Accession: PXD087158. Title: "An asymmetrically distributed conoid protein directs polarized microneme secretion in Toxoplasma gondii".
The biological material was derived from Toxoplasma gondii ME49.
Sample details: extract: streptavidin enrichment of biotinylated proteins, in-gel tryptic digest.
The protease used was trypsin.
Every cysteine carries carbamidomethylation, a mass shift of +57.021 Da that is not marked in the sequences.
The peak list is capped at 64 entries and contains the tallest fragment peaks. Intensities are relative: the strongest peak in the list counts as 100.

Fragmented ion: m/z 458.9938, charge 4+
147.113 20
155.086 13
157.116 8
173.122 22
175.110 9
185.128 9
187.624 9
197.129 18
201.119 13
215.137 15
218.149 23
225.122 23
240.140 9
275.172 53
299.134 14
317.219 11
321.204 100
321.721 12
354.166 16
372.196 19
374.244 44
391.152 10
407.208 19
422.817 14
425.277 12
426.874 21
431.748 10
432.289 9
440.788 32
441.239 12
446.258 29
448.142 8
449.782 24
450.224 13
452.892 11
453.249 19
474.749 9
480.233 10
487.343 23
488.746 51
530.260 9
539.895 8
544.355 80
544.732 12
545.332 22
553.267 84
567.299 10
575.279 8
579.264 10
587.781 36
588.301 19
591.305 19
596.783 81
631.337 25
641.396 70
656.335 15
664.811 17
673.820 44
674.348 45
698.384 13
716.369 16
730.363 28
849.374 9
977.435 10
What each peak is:
m/z 147.11: y_1
m/z 218.15: y_2
m/z 275.17: y_3
m/z 374.24: y_4
m/z 187.62: y_4^2
m/z 544.36: y_6
m/z 641.40: y_7
m/z 321.20: y_7^2
m/z 698.38: b_6
m/z 407.21: b_7^2
m/z 488.75: b_8^2
m/z 553.27: b_9^2
m/z 596.78: b_10^2
m/z 673.82: b_12^2
m/z 730.36: b_13^2
m/z 201.12: y_2-NH3
m/z 480.23: b_8-NH3^2
m/z 587.78: b_10-H2O^2
m/z 664.81: b_12-H2O^2
Shortlist:
1) KQDLRGDYESPGLVGAK 0.99
Modifications: none; Elemental formula: C79H129N23O27; Calculated monoisotopic mass: 1831.9428 Da; Precursor error: +1.8 ppm; Explained intensity: 54%; Bonds covered: 11 of 16; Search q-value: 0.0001; Residues the ladder does not order: K1-G6